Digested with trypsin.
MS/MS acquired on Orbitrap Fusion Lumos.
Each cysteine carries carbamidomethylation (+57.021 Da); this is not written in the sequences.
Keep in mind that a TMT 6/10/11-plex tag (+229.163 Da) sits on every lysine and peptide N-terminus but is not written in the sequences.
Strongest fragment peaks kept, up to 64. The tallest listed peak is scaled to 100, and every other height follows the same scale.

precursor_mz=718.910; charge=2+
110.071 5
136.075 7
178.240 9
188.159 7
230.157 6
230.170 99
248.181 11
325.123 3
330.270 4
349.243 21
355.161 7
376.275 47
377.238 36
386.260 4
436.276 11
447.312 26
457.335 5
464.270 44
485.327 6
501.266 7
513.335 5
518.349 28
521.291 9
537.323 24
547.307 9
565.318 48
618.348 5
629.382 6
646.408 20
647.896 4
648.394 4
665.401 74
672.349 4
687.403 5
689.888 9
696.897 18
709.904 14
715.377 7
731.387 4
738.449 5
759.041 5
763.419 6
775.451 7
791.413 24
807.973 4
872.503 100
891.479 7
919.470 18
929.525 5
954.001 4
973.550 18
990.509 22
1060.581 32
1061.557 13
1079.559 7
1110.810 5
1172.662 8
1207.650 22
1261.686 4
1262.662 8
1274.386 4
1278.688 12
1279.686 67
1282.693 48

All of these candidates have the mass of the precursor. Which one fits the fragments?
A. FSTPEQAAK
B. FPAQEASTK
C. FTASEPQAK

FSTPEQAAK, option A.

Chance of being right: 0.99
Fragment annotation: 230.170 whole tag, 349.243 a_1, 355.161 int. PEQ, 376.275 y_1, 377.238 b_1, 436.276 a_2, 447.312 y_2, 464.270 b_2, 518.349 y_3, 537.323 a_3, 547.307 b_3-H2O, 565.318 b_3, 629.382 y_4-NH3, 646.408 y_4, 709.904 prec-H2O++, 763.419 a_5, 775.451 y_5, 791.413 b_5, 872.503 y_6, 891.479 a_6, 919.470 b_6, 973.550 y_7, 990.509 b_7, 1060.581 y_8